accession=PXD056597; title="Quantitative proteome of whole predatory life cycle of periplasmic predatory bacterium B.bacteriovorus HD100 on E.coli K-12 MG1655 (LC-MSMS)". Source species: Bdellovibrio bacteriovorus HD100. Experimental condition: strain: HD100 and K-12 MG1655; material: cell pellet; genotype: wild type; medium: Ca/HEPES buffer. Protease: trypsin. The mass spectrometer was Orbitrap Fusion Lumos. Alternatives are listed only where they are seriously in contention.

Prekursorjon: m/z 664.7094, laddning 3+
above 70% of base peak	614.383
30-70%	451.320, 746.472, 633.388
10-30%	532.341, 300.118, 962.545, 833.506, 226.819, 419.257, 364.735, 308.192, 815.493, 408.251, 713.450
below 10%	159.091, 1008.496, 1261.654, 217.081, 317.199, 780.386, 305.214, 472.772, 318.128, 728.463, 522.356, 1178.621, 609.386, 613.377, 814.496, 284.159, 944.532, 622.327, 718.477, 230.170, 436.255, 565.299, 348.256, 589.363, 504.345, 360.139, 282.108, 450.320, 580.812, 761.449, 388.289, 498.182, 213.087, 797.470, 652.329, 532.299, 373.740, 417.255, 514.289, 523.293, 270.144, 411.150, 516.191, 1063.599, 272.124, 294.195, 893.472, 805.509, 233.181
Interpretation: [TMTpro]-NITLSETDTVYK[TMTpro] (0.99)
Mods: a TMTpro tag on the N-terminus and a TMTpro tag on K12 | Molecular formula: C76[13C]14H148N16[15N]4O29 | Precursor mass error: -0.4 ppm | Matched intensity: 67% | Cleavages seen: 11 of 11 | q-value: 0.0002 | From protein: Uncharacterized protein (Bd3269, Q6MI98) | Location: 28-39 | Species: Bdellovibrio bacteriovorus | Residues whose order the peaks leave open: none
Assigned peaks: [(451.32, "y_1"), (614.38, "y_2"), (713.45, "y_3"), (814.50, "y_4"), (419.26, "b_1"), (532.34, "b_2"), (633.39, "b_3"), (746.47, "b_4"), (833.51, "b_5"), (962.55, "b_6"), (1063.60, "b_7"), (1178.62, "b_8"), (797.47, "y_4-NH3"), (728.46, "b_4-H2O"), (815.49, "b_5-H2O"), (944.53, "b_6-H2O"), (1261.65, "b_9-H2O"), (504.35, "a_2"), (718.48, "a_4"), (805.51, "a_5"), (217.08, "SE internal"), (300.12, "SET-H2O internal"), (318.13, "SET internal"), (305.21, "intact tag")]